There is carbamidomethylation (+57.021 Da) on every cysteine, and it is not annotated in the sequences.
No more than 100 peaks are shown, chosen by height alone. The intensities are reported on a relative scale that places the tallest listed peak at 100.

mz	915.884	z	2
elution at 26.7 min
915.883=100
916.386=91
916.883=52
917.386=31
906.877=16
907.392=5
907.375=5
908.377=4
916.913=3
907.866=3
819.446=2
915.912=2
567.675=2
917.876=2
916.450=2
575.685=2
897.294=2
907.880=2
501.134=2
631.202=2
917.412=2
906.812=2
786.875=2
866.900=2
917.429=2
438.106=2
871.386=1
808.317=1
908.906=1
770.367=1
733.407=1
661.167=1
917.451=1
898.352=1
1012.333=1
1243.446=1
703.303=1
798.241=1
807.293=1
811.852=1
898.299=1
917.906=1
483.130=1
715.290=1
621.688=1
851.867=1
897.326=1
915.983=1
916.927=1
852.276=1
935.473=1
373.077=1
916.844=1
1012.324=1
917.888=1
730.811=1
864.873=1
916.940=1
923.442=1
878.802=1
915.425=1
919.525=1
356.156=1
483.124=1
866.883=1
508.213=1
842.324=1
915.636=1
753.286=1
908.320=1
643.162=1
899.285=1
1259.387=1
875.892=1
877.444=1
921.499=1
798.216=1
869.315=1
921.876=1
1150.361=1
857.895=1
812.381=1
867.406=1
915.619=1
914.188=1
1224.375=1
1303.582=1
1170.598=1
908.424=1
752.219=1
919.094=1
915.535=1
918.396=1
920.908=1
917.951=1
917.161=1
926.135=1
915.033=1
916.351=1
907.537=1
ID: EY[Phospho]QCHVDSCLQLAK (99%)
Modifications: phosphorylation on Y2
Elemental formula: C73H116N21O28PS2
Calculated mass: 1829.7478 Da
Explained intensity: 34%
Backbone bonds with an ion: 8 of 13
Source protein: BRCA1-A complex subunit RAP80 (UIMC1, Q96RL1)
Order taken from the database: E1-Y2, S8-C9, L10-L12, A13-K14
Identified fragments:
915.88 parent^2+
906.88 parent-18^2+
907.38 parent-18^2+ isotope
819.45 y7
897.29 b6
501.13 b3
866.90 parent-98^2+
661.17 b4
807.29 b12^2+
898.30 b6 isotope
483.13 b3-18
621.69 b9-17^2+
373.08 b2
1012.32 b7
643.16 b4-18
1259.39 b9
798.22 b5
867.41 parent-98^2+ isotope
1170.60 y10

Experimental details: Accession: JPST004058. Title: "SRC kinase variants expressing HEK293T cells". Origin (species): Homo sapiens. Experimental condition: strain: HEK293T; material: cell lysate; extract: TiO2 phosphopeptide enrichment. Digestion protease: trypsin.